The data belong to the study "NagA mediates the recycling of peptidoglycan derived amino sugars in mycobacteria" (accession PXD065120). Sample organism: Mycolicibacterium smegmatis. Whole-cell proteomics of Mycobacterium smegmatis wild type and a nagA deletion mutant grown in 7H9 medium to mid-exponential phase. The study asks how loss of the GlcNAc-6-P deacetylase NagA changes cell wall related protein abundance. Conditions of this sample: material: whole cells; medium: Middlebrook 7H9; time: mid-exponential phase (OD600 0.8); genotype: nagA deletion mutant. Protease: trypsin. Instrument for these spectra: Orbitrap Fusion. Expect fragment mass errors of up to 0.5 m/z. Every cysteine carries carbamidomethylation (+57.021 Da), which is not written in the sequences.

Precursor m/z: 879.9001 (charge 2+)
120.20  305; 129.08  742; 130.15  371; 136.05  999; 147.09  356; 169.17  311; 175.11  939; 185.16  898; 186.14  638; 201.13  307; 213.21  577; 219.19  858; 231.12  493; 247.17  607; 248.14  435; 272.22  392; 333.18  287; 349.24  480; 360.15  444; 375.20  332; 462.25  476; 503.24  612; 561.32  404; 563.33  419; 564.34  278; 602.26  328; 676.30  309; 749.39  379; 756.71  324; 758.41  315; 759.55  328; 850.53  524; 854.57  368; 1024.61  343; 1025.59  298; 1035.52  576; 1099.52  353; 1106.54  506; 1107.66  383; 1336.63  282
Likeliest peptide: TGYTDDAGQTFVGAAER - very high, 99%
Modified residues: none
Calculated monoisotopic mass: 1757.7857 Da
Mass error: -0.0 ppm
Matched intensity: 33%
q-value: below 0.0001
Stretches of unproven order: T1-T4, G8-Q9, G13-A14, A15-E16
Annotated peaks:
120.20  immonium F
136.05  immonium Y
175.11  y1
375.20  y3
503.24  y5
602.26  y6
749.39  y7
850.53  y8
1035.52  y10
1106.54  y11
1107.66  y11 isotope
1336.63  y13